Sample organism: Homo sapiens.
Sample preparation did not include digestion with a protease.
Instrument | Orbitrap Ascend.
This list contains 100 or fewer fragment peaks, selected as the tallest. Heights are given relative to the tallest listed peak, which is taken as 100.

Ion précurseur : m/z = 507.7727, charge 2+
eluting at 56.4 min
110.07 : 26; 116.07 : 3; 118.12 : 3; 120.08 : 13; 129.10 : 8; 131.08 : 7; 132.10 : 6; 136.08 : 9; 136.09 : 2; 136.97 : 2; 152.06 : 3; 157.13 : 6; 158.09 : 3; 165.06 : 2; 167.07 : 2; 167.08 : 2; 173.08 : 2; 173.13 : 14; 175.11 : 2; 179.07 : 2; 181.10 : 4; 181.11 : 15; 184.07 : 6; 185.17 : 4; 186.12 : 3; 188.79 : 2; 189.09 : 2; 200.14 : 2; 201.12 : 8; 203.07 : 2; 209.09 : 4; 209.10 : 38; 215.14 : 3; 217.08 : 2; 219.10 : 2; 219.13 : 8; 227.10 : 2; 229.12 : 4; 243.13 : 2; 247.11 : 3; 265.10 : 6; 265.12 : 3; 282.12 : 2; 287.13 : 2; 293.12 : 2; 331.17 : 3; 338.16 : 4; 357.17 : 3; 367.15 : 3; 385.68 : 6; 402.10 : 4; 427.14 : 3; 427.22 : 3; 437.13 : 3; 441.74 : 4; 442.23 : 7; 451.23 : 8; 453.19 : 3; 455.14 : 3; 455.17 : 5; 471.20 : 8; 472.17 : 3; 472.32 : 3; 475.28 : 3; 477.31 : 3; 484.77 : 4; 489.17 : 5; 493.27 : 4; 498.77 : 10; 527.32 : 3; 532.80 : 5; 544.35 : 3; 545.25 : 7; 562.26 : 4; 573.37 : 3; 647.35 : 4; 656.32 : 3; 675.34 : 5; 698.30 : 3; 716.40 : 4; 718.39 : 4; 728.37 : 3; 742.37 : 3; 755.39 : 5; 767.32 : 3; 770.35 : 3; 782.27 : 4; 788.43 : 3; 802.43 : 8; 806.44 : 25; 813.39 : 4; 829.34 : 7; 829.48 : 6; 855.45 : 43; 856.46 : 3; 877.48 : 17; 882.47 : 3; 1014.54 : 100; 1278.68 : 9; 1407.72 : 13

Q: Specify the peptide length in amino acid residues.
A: 10 amino acid residues.

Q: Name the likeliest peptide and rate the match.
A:
1) HAFDGKGGIL [99%]

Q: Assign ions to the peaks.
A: 1014.54 [parent], 209.10 [b2], 110.07 [imm(H)], 806.44 [y8], 877.48 [y9], 181.11 [a2], 120.08 [imm(F)], 498.77 [parent-H2O 2+], 471.20 [b4], 442.23 [b9 2+], 132.10 [y1], 385.68 [b8 2+], 338.16 [b3-H2O], 656.32 [b6], 788.43 [y8-H2O], 770.35 [b8], 527.32 [y6-NH3], 453.19 [b4-H2O], 357.17 [b7 2+], 544.35 [y6]

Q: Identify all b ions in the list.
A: b2, b4, b6, b7, b8 and b9.